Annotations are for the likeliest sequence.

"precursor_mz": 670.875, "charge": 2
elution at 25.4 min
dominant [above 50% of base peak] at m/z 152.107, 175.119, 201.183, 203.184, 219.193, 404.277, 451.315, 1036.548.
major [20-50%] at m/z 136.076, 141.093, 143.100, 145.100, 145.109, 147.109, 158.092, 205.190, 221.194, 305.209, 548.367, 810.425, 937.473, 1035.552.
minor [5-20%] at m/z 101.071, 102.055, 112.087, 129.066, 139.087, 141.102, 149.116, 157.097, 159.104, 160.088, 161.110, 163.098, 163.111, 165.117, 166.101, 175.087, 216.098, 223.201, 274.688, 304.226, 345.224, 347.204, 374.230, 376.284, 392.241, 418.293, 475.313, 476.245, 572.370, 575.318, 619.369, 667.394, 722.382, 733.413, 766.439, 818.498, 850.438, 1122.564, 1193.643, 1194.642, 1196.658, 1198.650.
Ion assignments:
  175.12 y1 +R
  347.20 y3 +TA
  476.25 y4 +E
  575.32 y5 +V
  722.38 y6 +F
  850.44 y7 +Q
  937.47 y8 +S
  404.28 b1 +[iTRAQ8plex]-V
  619.37 b3 +SQ
  766.44 b4 +F
  158.09 y1-17
  376.28 a1
  101.07 Imm-Q
  102.06 Imm-E
  112.09 Imm-R-17
Leading candidate: [iTRAQ8plex]-VSQFVETAR (confident, 99%)
Modified residues: an iTRAQ 8-plex tag on the N-terminus | Formula: C52[13C]7H97N16[15N]O18 | Monoisotopic mass: 1339.7403 Da | Share of listed intensity explained: 24% | Backbone bonds with an ion: 7 of 8 | From protein: Photosystem I biogenesis protein (btpA, B0JJS4) | Location: 255-263 | Protein's organism: Microcystis aeruginosa | Measured neutral mass: 1339.735 Da | Order not fixed by the main ion series: T7-A8

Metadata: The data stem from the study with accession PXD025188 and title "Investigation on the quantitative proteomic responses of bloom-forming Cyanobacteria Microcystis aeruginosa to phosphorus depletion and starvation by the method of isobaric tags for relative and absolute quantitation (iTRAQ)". The analysed material came from Microcystis aeruginosa. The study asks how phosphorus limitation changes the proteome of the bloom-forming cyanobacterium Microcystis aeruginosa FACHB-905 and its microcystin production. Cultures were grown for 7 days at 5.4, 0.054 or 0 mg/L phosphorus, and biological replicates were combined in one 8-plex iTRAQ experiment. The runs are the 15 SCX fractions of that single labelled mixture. Sample conditions: strain: FACHB-905; material: cells; medium: BG-11 with varied phosphorus; time: 7 days; mixed conditions: phosphorus 5.4 mg/L (2 replicates), 0.054 mg/L (3 replicates), 0 mg/L (3 replicates); fraction: SCX fraction 5. The peptides come from proteins digested with trypsin. These are HCD spectra acquired on Q Exactive HF.